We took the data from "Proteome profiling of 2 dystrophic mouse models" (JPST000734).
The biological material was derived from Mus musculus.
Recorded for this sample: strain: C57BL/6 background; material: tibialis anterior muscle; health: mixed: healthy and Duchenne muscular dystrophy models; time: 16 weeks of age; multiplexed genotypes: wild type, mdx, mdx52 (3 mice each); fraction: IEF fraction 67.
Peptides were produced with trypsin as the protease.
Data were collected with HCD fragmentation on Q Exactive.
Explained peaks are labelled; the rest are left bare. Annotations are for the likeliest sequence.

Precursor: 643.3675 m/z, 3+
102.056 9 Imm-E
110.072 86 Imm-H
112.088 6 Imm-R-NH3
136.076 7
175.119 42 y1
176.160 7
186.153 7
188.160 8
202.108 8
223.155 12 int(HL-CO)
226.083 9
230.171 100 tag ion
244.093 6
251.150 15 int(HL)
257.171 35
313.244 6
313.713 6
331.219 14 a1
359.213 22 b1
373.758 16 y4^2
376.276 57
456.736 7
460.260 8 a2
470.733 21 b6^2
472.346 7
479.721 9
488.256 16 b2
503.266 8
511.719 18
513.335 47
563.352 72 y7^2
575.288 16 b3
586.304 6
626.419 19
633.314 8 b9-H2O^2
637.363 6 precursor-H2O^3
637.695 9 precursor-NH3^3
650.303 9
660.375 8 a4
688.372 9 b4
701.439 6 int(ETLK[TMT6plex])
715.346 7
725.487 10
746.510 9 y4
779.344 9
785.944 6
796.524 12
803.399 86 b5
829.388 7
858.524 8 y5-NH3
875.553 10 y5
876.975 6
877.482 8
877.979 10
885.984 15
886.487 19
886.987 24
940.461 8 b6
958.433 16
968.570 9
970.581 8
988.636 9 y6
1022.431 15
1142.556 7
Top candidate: [TMT6plex]-EESLDHLETLK[TMT6plex]R [confident]
Calculated monoisotopic mass: 1927.0780 Da
Mass error: +1.4 ppm
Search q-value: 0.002
Neutral mass: 1927.081 Da
Cleavage: one end was not made by the enzyme
Order not fixed by the main ion series: T9-K11